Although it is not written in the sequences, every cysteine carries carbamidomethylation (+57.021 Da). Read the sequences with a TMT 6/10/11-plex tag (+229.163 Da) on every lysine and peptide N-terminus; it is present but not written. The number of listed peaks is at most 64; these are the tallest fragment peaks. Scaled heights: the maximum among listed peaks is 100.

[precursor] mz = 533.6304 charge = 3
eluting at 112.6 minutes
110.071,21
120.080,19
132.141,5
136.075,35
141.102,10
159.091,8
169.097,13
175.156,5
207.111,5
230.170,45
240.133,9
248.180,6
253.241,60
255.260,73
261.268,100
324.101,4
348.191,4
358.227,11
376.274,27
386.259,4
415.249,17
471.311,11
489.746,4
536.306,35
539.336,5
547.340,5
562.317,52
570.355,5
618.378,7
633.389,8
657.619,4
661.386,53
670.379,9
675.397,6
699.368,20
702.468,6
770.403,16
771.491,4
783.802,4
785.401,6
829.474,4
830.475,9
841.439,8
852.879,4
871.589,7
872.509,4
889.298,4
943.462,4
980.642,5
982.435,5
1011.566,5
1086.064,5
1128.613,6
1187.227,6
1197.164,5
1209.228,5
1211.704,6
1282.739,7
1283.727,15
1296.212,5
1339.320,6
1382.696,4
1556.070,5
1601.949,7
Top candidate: QGFVPAAYCK
Confidence in the match: 99%
Modified residues: only the fixed ones | Formula: C68[13C]8H117N15[15N]2O18S | Calculated monoisotopic mass: 1597.8692 Da | Precursor mass error: +0.1 ppm | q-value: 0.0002 | Organism: Mytilus galloprovincialis | Observed mass: 1597.869 Da | Residues the ladder does not order: none
Assignments:
| m/z | ion |
|---|---|
| 120.080 | F immonium |
| 136.075 | Y immonium |
| 230.170 | cleaved tag |
| 240.133 | int PAA |
| 358.227 | b1 |
| 376.274 | y1 |
| 415.249 | b2 |
| 536.306 | y2 |
| 562.317 | b3 |
| 633.389 | a4 |
| 661.386 | b4 |
| 699.368 | y3 |
| 770.403 | y4 |
| 829.474 | b6 |
| 841.439 | y5 |

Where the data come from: Organism of origin: Mytilus galloprovincialis. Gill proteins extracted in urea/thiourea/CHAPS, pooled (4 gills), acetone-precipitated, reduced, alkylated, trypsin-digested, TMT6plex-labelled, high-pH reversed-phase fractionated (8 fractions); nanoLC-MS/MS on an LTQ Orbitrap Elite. The sample: run type: fraction series; material: gills; mixed conditions: control, solvent control (acetone) and TDCPP 10 µg/L at 7 and 28 days; extract: high pH reversed-phase peptide fraction; fraction: fraction 7. Digested with trypsin. Instrument | LTQ Orbitrap Elite.